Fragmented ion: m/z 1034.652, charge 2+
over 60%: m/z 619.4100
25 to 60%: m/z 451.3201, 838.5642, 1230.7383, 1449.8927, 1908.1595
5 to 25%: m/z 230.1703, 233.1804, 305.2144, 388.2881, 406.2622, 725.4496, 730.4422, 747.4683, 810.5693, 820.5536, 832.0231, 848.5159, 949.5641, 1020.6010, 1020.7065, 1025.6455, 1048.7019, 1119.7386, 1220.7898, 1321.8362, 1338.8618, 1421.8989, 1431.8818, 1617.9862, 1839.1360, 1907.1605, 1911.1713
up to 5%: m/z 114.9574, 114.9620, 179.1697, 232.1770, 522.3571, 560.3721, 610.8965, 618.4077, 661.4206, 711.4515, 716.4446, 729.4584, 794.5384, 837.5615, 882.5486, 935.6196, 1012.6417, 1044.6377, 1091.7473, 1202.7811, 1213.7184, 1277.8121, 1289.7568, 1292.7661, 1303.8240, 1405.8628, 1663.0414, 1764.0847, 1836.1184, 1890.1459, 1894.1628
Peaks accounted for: 451.3201 (y1); 522.3571 (y2); 619.4100 (y3); 747.4683 (y4); 848.5159 (y5); 949.5641 (y6); 1020.6010 (y7); 1230.7383 (y9); 1663.0414 (y10); 832.0231 (y10++); 406.2622 (b1); 838.5642 (b2); 935.6196 (b3); 1048.7019 (b4); 1119.7386 (b5); 560.3721 (b5++); 1220.7898 (b6); 610.8965 (b6++); 1321.8362 (b7); 661.4206 (b7++); 1449.8927 (b8); 725.4496 (b8++); 1617.9862 (b10); 729.4584 (y4-H2O); 730.4422 (y4-NH3); 1213.7184 (y9-NH3); 820.5536 (b2-H2O); 1202.7811 (b6-H2O); 1303.8240 (b7-H2O); 1431.8818 (b8-H2O); 716.4446 (b8-H2O++); 810.5693 (a2); 1020.7065 (a4); 1091.7473 (a5); 1421.8989 (a8); 1025.6455 (precursor-H2O++); 305.2144 (cleaved tag)
Sequences that fit:
- [+304.2071]-TK[+304.2071]PLATTQPAK[+304.2071], probability 0.99
Theoretical neutral mass: 2067.2874 Da
Organism: Homo sapiens
Precursor neutral mass: 2067.289 Da

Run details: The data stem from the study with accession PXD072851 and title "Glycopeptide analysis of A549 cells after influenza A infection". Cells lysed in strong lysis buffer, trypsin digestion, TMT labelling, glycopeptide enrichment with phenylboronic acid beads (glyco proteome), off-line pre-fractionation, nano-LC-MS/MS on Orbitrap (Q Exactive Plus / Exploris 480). Conditions of this sample: organism: Homo sapiens; influenza A virus; strain: A549; material: cells; fraction: F14. Protease for the digest: trypsin. Frag. method: HCD.